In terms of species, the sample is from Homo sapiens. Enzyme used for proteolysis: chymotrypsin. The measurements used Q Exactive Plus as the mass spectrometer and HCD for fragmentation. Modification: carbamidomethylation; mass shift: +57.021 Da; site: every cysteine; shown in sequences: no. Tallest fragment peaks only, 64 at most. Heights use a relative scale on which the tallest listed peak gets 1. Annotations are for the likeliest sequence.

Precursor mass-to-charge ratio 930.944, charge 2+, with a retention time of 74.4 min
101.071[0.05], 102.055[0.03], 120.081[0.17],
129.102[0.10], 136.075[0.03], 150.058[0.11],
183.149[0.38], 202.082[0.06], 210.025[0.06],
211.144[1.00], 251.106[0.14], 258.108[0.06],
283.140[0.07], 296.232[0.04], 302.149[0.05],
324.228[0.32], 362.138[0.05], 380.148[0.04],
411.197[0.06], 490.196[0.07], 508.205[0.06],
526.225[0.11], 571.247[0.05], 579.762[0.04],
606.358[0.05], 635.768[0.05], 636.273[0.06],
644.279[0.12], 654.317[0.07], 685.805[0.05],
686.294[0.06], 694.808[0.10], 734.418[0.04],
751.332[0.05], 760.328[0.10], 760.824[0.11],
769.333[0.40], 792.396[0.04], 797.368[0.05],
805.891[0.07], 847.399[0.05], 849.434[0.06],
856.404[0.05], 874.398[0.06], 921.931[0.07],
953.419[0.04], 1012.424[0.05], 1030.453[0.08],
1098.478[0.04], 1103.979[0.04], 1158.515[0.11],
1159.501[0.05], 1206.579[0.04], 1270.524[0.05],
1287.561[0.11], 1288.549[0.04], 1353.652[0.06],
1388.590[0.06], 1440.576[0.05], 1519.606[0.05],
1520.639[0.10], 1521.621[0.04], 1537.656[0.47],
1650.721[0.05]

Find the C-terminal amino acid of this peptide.
Methionine (M).

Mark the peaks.
150.058 (y(1)), 251.106 (y(2)), 380.148 (y(3)), 508.205 (y(4)), 1537.656 (y(13)), 874.398 (y(15)++), 211.144 (b(2)), 324.228 (b(3)), 606.358 (b(6)), 734.418 (b(7)), 805.891 (b(14)++), 362.138 (y(3)-H2O), 490.196 (y(4)-H2O), 1520.639 (y(13)-NH3), 760.328 (y(13)-H2O++), 760.824 (y(13)-NH3++), 183.149 (a(2)), 296.232 (a(3)), 921.931 (p-H2O++), 258.108 (internal-QE), 283.140 (internal-PGQ), 411.197 (internal-PGQQ), 526.225 (internal-PGQQD), 654.317 (internal-PGQQDK), 101.071 (Imm-Q), 102.055 (Imm-E), 120.081 (Imm-F)

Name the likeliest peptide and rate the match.
1. IPIPGQQDKDNFQETM (99%)

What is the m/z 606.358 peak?
Ion: b(6). m/z: 606.358. Corresponds to the first 6 residues (IPIPGQ), charge 1+.

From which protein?
Myosin-10 (MYH10, P35580), residues 315 to 330.

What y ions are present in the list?
y1, y2, y3, y4, y13 and y15.